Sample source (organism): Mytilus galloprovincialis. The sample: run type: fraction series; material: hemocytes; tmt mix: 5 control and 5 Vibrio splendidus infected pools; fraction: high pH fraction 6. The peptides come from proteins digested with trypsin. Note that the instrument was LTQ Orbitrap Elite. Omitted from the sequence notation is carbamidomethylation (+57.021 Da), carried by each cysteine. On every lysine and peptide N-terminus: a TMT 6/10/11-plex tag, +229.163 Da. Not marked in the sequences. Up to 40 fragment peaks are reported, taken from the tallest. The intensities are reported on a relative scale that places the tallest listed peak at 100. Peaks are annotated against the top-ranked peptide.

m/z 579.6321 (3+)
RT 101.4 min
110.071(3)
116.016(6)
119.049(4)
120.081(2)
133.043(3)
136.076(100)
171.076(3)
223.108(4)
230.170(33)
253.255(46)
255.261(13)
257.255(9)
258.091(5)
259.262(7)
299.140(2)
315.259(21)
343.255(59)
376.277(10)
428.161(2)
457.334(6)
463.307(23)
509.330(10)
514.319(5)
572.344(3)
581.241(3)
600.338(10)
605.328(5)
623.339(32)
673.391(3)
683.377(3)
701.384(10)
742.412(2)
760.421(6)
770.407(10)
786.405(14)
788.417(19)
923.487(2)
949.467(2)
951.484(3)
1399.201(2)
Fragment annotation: 376.277 y1 +K | 463.307 y2 +S | 623.339 y3 +C | 786.405 y4 +Y | 949.467 y5 +Y | 343.255 b1 +I | 600.338 b3 +PC | 701.384 b4 +T | 788.417 b5 +S | 951.484 b6 +Y | 605.328 y3-H2O | 683.377 b4-H2O | 770.407 b5-H2O | 315.259 a1 | 572.344 a3 | 673.391 a4 | 760.421 a5 | 923.487 a6 | 258.091 internal PC | 133.043 imm(C(cam)) | 136.076 imm(Y) | 230.170 whole tag
Candidate: IPCTSYYCSK (0.99)
Modified residues: only the fixed ones
Molecular formula: C71[13C]8H123N15[15N]2O22S2
Error: +3.8 ppm
Backbone bonds with an ion: 8 of 9
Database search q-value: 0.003
Precursor neutral mass: 1735.874 Da
Peptide ends: one end was not made by the enzyme